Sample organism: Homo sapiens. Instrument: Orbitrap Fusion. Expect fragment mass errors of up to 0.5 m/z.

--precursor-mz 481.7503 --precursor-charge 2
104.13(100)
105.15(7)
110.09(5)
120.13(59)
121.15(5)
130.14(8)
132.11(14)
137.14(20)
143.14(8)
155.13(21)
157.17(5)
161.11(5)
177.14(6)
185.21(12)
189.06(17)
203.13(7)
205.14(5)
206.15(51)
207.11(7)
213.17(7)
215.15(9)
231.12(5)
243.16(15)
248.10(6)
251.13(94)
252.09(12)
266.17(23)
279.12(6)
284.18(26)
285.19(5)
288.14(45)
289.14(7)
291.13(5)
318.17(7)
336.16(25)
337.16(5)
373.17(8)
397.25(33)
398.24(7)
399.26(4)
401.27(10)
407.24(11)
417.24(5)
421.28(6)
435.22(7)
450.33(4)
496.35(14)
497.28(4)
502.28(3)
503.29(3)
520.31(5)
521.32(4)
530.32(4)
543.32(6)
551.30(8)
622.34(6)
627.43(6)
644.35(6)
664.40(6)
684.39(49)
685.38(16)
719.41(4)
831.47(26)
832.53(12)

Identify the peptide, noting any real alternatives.
MFGMVLEK(+8) - 0.99

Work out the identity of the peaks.
251.13 -> a2 | 120.13 -> immonium F | 684.39 -> y6 | 397.25 -> y3 | 831.47 -> y7 | 284.18 -> y2 | 336.16 -> b3 | 266.17 -> y2-H2O | 155.13 -> y1 | 137.14 -> y1-H2O | 685.38 -> y6 isotope | 496.35 -> y4 | 832.53 -> y7 isotope | 407.24 -> y7-H2O^2+ | 398.24 -> y3 isotope | 318.17 -> b3-H2O | 627.43 -> y5 | 279.12 -> b2 | 497.28 -> y4 isotope